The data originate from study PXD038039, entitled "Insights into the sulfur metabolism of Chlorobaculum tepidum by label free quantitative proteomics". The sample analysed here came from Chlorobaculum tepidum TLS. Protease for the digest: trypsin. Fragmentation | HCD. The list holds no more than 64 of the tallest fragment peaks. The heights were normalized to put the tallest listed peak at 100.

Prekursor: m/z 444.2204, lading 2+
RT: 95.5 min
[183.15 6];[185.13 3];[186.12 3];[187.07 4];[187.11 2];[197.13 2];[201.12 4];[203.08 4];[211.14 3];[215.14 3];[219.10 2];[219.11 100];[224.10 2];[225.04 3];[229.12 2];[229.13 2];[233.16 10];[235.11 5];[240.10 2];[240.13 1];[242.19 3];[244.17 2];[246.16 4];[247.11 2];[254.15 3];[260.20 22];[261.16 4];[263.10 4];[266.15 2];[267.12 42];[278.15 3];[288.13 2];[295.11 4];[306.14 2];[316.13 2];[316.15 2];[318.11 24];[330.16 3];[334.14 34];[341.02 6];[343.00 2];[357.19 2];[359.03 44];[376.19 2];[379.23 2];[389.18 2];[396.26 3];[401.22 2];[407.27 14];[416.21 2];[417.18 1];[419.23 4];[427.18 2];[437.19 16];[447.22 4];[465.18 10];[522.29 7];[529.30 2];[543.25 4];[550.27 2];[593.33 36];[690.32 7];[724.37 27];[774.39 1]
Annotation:
mz,ion
260.20,y2
407.27,y3
522.29,y4
593.33,y5
724.37,y6
295.11,b2
242.19,y2-H2O
267.12,a2
318.11,internal MAD
334.14,internal ADF
376.19,internal DFI
447.22,internal ADFI
465.18,internal MADF
Likeliest peptide: YMADFIK
Match confidence: very strong
Other candidates: none
Modified residues: none | Calculated monoisotopic mass: 886.4259 Da | Mass error: +0.4 ppm | Matched intensity: 43% | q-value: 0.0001 | Protein match: C-type cytochrome, putative (CT2026, Q8KAX5)